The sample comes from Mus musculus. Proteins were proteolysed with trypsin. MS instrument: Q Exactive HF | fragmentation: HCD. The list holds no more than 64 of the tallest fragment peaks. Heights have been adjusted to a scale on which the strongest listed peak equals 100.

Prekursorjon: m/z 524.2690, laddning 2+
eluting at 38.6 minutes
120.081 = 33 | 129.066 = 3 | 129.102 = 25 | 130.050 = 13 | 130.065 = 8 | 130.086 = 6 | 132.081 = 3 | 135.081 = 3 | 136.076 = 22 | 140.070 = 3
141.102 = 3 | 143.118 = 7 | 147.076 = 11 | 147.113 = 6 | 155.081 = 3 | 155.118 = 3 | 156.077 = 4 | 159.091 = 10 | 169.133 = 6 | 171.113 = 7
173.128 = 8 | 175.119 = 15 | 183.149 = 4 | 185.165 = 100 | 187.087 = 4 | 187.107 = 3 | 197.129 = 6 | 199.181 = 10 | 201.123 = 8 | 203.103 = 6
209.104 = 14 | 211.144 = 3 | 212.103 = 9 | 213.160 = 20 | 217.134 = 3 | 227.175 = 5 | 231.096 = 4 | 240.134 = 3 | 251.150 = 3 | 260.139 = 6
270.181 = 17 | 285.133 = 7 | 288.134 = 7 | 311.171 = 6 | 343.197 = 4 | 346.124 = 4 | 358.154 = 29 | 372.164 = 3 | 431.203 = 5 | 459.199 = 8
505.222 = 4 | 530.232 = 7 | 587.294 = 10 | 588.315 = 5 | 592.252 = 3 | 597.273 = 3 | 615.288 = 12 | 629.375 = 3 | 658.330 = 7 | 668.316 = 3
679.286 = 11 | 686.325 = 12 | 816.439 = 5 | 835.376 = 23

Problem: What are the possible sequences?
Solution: VIGVSSFHAM
Probability correct: 0.99
Also possible: none in contention

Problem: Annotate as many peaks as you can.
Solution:
| m/z | ion |
|---|---|
| 120.081 | imm F |
| 185.165 | a2 |
| 213.160 | b2 |
| 270.181 | b3 |
| 358.154 | y3 |
| 372.164 | internal-SFH |
| 459.199 | internal-SSFH |
| 505.222 | y4 |
| 592.252 | y5 |
| 679.286 | y6 |
| 835.376 | y8 |